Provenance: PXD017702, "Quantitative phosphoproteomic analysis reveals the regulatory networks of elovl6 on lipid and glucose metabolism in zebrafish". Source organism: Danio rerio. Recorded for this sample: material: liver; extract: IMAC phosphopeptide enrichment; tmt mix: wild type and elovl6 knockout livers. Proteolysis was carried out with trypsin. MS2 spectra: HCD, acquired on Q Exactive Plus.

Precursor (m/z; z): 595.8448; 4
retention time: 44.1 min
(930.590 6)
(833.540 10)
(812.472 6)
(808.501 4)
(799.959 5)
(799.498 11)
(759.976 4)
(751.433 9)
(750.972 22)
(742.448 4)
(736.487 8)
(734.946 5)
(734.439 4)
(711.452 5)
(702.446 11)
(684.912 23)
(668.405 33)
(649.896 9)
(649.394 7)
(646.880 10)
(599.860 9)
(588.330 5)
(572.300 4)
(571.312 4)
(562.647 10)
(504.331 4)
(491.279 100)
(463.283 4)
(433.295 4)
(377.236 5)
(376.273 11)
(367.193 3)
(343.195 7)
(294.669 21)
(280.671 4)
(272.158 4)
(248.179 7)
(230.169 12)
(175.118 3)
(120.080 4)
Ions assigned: 175.118 is y1; 668.405 is y6; 751.433 is y11^2+; 799.959 is y12^2+; 377.236 is b1; 491.279 is b2; 588.330 is b3; 702.446 is y11-H3PO4^2+; 750.972 is y12-H3PO4^2+; 799.498 is y13-H3PO4^2+; 463.283 is a2; 120.080 is imm F; 230.169 is tag ion
Best candidate: (tmt)-FNPPPPPVVK(tmt)T(ph)PPVLSR
How sure: firm
Modifications: a TMT 6/10/11-plex tag on the N-terminus, a TMT 6/10/11-plex tag on K10 and phosphorylation on T11; Chemical formula: C104[13C]8H181N24[15N]2O28P; Theoretical neutral mass: 2379.3485 Da; Matched intensity: 53%; Bond coverage: 7 of 16; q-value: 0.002; Precursor neutral mass: 2379.350 Da